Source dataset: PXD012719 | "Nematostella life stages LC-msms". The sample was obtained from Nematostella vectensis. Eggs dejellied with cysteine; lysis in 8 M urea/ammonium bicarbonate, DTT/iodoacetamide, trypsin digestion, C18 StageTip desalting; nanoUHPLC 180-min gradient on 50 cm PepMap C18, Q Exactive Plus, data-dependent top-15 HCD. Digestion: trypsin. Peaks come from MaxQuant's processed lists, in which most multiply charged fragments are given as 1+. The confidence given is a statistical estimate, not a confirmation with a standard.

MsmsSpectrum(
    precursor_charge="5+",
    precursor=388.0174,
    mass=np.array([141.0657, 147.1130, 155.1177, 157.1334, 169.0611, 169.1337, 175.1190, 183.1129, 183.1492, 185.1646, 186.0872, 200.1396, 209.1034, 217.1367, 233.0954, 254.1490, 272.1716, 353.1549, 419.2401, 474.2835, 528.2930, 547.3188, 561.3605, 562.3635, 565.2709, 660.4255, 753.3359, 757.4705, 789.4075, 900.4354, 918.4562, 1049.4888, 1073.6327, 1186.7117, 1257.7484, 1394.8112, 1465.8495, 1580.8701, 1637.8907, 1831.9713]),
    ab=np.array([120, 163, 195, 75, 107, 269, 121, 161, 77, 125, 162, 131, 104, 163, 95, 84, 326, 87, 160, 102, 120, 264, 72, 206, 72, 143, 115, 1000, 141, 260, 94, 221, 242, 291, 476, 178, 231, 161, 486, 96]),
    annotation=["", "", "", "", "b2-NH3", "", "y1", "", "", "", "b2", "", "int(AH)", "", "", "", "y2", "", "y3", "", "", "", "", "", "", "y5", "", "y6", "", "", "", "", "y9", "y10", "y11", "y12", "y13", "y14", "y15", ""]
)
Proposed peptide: ANIGDAHALGMKPLKFPR 99%
Mods: none; Theoretical neutral mass: 1935.0513 Da; Explained intensity: 54%; Backbone bonds with an ion: 13 of 17; Organism: Nematostella vectensis; Neutral mass: 1935.051 Da; Residues whose order the peaks leave open: A1-N2, G10-K12, L14-K15